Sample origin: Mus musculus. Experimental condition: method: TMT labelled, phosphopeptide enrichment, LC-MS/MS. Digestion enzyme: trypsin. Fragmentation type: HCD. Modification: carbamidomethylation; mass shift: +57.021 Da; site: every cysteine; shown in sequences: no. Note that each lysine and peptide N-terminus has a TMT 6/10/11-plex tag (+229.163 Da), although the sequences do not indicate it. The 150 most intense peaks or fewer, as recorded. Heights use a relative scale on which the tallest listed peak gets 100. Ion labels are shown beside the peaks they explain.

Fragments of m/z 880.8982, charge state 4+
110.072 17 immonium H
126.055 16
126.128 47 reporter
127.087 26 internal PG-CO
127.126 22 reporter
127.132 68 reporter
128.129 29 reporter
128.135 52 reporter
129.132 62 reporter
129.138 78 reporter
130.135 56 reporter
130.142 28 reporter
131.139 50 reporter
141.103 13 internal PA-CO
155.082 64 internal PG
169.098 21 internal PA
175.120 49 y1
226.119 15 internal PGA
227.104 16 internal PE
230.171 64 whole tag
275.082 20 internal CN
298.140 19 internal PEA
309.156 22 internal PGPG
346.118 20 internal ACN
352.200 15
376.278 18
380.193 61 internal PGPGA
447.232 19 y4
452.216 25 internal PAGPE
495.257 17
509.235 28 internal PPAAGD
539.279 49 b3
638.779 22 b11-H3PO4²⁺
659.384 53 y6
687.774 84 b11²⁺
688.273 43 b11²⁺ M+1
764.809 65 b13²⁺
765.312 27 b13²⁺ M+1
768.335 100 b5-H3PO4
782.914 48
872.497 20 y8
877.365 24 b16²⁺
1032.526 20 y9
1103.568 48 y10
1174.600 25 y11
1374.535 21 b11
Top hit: DGHCS[+79.9663]PPAAGDPGPGAPAGPEAAAACNVIVNGTR
Assignment confidence: 0.90
Elemental formula: C140[13C]4H228N44[15N]O52PS2 | Mass error: -6.4 ppm | Share of listed intensity explained: 93% | Cleavages seen: 11 of 33 | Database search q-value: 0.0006 | Protein: Sine oculis-binding protein homolog (Sobp, Q0P5V2) | Observed mass: 3519.564 Da